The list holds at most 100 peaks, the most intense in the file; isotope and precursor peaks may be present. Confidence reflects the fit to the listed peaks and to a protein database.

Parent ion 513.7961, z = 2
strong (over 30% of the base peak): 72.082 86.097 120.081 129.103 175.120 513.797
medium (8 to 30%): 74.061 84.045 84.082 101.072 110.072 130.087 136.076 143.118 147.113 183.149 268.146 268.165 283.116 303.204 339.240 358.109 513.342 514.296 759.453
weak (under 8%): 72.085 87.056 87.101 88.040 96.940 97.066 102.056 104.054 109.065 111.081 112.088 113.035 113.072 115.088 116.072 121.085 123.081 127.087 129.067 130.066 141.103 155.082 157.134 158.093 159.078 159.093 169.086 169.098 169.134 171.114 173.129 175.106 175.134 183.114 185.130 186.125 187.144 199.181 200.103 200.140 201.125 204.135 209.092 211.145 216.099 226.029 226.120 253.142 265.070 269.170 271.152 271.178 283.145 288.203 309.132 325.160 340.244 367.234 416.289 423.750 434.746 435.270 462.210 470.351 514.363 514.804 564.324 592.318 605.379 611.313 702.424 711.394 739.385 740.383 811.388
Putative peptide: (pyro)-QRGPGIFLR - 0.99
PTMs: cyclisation to pyroglutamate on the N-terminus
Calculated monoisotopic mass: 1025.5770 Da
Precursor mass error: +0.6 ppm
Explained intensity: 41%
Stretches of unproven order: Q1-R2, G5-I6
Peak annotations: 84.05 = a1 | 86.10 = Imm-L/I | 87.10 = Imm-L/I M+1 | 101.07 = Imm-Q | 112.09 = Imm-R-NH3 | 120.08 = Imm-F | 121.09 = Imm-F M+1 | 158.09 = y1-NH3 | 175.12 = y1 | 268.15 = b2 | 268.17 = int PGI | 269.17 = int PGI M+1 | 271.18 = y2-NH3 | 288.20 = y2 | 325.16 = b3 | 435.27 = y3 | 462.21 = b5-NH3 | 513.80 = precursor^2+ | 514.30 = precursor^2+ M+1 | 564.32 = a6 | 592.32 = b6 | 605.38 = y5 | 702.42 = y6 | 711.39 = a7 | 739.39 = b7 | 740.38 = b7 M+1 | 759.45 = y7

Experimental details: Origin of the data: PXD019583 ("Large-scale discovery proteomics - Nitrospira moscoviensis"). Species sampled: Nitrospira moscoviensis. Conditions of this sample: strain: M-1; genome: NZ_CP011801.1; material: cells; medium: NOB mineral salts medium with nitrite; setting: membrane bioreactor, steady state; extract: membrane protein fraction (DDM solubilised). The digesting enzyme was trypsin. MS/MS acquired on Q Exactive.